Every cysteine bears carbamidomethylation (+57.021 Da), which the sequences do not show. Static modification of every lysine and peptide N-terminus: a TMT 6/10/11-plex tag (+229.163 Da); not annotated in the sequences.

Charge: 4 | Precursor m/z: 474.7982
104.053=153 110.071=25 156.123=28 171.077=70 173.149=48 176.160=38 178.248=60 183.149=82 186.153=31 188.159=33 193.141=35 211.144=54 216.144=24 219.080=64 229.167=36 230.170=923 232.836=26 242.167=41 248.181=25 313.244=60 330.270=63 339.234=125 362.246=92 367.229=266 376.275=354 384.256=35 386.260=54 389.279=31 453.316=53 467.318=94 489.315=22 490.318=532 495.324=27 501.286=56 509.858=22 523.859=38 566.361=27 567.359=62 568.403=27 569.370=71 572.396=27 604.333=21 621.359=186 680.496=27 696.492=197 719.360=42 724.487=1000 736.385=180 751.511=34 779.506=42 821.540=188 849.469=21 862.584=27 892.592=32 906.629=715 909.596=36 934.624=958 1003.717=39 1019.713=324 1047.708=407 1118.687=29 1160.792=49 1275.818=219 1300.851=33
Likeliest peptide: HKPLLIDMNK
ID confidence: 99%
Mods: only the fixed ones | Molecular formula: C78[13C]12H153N18[15N]3O20S | Mass error: +0.1 ppm | Intensity explained: 81% | Backbone bonds with an ion: 9 of 9 | Source protein: Plectin (PLEC, Q15149) | Residues: 337-346 | Taxon: Homo sapiens
Matched peaks: y1 376.275, y2 490.318, y3 621.359, y4 736.385, y5 849.469, b1 367.229, b2 724.487, b2^3 242.167, b3 821.540, b4 934.624, b5 1047.708, b6 1160.792, b7 1275.818, y3-NH3 604.333, y4-NH3 719.360, a1 339.234, a2 696.492, a4 906.629, a5 1019.713, int(PL-CO) 183.149, int(PL) 211.144, int(KPL) 568.403, imm. M 104.053, imm. H 110.071, cleaved tag 230.170

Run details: Taxon: Homo sapiens. Sample conditions: material: secretome (cell culture supernatant). The digest was prepared with trypsin. The peptides were measured on Q Exactive.